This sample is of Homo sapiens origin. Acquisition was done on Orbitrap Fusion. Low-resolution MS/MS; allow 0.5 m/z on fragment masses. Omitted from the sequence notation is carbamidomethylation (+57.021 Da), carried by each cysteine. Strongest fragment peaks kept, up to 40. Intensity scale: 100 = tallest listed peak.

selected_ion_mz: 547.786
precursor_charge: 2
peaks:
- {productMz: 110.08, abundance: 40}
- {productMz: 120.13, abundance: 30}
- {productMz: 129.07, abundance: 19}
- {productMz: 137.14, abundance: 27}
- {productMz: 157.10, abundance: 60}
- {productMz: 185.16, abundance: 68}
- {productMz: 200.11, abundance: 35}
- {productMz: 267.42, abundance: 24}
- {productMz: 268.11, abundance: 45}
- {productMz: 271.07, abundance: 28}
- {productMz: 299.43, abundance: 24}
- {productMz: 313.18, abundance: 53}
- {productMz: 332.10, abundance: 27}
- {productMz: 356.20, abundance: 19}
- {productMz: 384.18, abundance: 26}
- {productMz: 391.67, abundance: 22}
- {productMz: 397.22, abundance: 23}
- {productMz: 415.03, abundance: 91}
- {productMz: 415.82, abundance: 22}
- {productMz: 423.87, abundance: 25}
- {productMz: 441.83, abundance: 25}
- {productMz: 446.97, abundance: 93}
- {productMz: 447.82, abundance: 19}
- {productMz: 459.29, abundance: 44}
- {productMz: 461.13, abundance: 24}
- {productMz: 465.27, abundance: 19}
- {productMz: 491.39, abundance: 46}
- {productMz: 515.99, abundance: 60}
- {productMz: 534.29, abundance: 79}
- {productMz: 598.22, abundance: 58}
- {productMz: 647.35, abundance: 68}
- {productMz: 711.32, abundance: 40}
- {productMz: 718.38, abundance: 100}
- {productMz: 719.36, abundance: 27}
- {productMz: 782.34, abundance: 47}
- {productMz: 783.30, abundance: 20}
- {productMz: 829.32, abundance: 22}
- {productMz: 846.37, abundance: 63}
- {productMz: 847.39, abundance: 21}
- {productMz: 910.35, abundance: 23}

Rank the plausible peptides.
LAQALHEM(+15.99)R(+10.01) (0.99)

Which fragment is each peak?
110.08: immonium H
157.10: a_2
185.16: y_1 or b_2
313.18: b_3
332.10: y_2
356.20: y_5++ or a_4
384.18: b_4
391.67: y_6++
461.13: y_3
491.39: y_8++
598.22: y_4
711.32: y_5
782.34: y_6
783.30: y_6 isotope
910.35: y_7 or b_8